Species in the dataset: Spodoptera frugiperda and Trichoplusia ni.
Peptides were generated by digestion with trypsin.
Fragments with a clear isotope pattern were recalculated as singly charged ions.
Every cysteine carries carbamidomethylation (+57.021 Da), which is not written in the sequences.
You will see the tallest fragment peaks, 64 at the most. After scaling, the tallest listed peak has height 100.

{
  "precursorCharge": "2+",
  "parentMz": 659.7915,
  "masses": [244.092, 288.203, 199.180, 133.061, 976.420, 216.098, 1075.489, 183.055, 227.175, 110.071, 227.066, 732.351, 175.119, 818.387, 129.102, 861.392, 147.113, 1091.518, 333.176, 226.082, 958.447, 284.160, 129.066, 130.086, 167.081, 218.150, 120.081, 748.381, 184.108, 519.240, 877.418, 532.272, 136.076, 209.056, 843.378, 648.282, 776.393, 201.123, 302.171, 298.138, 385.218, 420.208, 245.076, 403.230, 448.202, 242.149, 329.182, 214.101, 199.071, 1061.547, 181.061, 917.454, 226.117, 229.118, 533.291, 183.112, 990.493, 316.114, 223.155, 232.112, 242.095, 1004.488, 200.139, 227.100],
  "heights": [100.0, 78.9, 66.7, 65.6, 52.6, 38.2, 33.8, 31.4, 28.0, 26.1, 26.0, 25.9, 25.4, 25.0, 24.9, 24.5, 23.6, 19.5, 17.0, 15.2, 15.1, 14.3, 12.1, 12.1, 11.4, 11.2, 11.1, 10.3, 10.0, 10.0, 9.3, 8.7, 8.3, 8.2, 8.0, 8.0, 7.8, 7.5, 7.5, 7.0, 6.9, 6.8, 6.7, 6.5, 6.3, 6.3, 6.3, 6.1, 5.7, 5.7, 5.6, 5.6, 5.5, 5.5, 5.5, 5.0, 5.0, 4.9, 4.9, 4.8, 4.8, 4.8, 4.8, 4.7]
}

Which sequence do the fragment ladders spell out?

The precursor, m/z 659.7915 with charge state 2+, has neutral mass 1317.568 Da.

y series read C-terminus first; origin at water plus a proton (19.018):
y1 175.119: +156.101 = R
y2 288.203: +113.084 = L/I
y3 403.230: +115.027 = D
y4 532.272: +129.042 = E
y6 732.351: +200.079 = possibly A + E (order not shown)
y7 861.392: +129.041 = E
y8 976.420: +115.028 = D
y9 1075.489: +99.069 = V
From the final y ion to the whole peptide (MH+): 243.09 = possibly D + Q, or E + N, or G + W (order not shown)

What the steps support is [gap 243.09]VDE[gap 200.079]EDLR; they leave the rest open. L is written for L/I.

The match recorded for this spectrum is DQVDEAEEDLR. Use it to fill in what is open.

The gap of 243.09 is DQ, calculated 243.086.
The gap of 200.079 is AE, calculated 200.080.
Its calculated mass is 1317.568 Da, and the precursor gives 1317.568.

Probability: 99%
Marked peaks:
* 175.12 = y1
* 288.20 = y2
* 403.23 = y3
* 532.27 = y4
* 732.35 = y6
* 861.39 = y7
* 976.42 = y8
* 1075.49 = y9
* 244.09 = b2
* 385.22 = y3-H2O
* 843.38 = y7-H2O
* 226.08 = b2-H2O
* 227.07 = b2-NH3
* 216.10 = a2
* 201.12 = internal-DL-CO
* 229.12 = internal-DL
* 245.08 = internal-DE
* 316.11 = internal-DEA